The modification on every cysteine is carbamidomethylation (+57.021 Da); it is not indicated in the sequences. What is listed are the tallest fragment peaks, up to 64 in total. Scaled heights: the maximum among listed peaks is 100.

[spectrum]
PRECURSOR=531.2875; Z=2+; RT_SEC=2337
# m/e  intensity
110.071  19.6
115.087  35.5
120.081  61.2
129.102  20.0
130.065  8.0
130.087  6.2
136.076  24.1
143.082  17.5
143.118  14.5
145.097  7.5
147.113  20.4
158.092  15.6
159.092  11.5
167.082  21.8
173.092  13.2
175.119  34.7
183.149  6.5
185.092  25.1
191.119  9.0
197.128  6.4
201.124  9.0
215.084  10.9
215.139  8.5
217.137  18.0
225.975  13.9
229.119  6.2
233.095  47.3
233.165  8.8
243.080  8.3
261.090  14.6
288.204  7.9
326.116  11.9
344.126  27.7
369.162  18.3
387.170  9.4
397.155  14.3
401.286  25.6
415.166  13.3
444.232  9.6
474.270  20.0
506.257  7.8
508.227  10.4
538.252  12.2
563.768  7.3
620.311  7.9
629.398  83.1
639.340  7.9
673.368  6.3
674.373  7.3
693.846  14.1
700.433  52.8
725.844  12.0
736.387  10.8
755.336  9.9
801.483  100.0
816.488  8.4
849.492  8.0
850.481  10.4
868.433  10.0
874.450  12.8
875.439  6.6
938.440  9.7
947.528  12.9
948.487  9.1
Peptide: EMTAVELIR [confident, 99%]
Theoretical neutral mass: 1060.5587 Da
Neutral mass: 1060.560 Da
Stretches of unproven order: E1-M2, V5-E6
Labelled peaks: 158.092 (y1-NH3); 175.119 (y1); 233.095 (a2); 243.080 (b2-H2O); 261.090 (b2); 288.204 (y2); 344.126 (b3-H2O); 401.286 (y3); 415.166 (b4-H2O); 629.398 (y5); 700.433 (y6); 801.483 (y7)

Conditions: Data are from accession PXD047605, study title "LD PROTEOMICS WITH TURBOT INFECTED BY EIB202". Organism of origin: Scophthalmus maximus. The sample: material: liver lipid droplets; time: 48 hours post-injection; treatment: PBS injection (control). The digesting enzyme was trypsin. Spectra were recorded on Q Exactive HF using HCD fragmentation.